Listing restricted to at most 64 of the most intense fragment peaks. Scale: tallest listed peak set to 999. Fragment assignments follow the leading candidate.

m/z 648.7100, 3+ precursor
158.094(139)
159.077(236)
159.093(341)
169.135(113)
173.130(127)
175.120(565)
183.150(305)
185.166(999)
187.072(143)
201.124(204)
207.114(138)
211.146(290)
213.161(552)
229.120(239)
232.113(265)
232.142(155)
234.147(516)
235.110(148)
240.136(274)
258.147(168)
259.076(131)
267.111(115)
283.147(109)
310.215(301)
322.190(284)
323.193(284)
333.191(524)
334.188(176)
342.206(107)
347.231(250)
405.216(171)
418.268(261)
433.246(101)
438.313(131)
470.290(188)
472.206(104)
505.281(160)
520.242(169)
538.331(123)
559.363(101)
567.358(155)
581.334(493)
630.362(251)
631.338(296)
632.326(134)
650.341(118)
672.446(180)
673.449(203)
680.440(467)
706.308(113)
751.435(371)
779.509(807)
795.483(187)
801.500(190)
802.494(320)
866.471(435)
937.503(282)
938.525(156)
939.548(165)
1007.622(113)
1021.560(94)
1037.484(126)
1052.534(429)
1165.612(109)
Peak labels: 234.147 y(2) +SK; 347.231 y(3) +I; 418.268 y(4) +A; 581.334 y(5) +Y; 751.435 y(7) +GL; 866.471 y(8) +D; 937.503 y(9) +A; 1052.534 y(10) +D; 1165.612 y(11) +I; 213.161 b(2) +VL; 342.206 b(3) +E; 567.358 b(5) +KP; 680.440 b(6) +I; 779.509 b(7) +V; 1007.622 b(9) +ID; 201.124 y(4)-17^2; 185.166 a(2); 159.077 internal-DA-28; 183.150 internal-PI-28; 187.072 internal-DA; 207.114 internal-YA-28; 211.146 internal-PI; 229.120 internal-ID; 235.110 internal-YA; 240.136 internal-EK-18; 258.147 internal-EK; 310.215 internal-PIV; 405.216 internal-GLYA; 438.313 internal-KPIV; 538.331 internal-PIVID
Top hit: VLEKPIVIDADGLYAISK
How sure: confident
Alternatives: none close
Formula: C90H150N20O27
Backbone bonds with an ion: 13 of 17
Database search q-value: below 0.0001
Protein's organism: Bombyx mori
Observed mass: 1943.108 Da
Residues whose order the peaks leave open: V1-L2, K4-P5, G12-L13, S17-K18

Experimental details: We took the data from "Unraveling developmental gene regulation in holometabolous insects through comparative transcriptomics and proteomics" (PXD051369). Sample: Bombyx mori. Sample conditions: material: whole animal; time: egg, freshly laid (white); stage: egg. Enzyme used for proteolysis: trypsin. Acquisition: HCD on Orbitrap Exploris 480.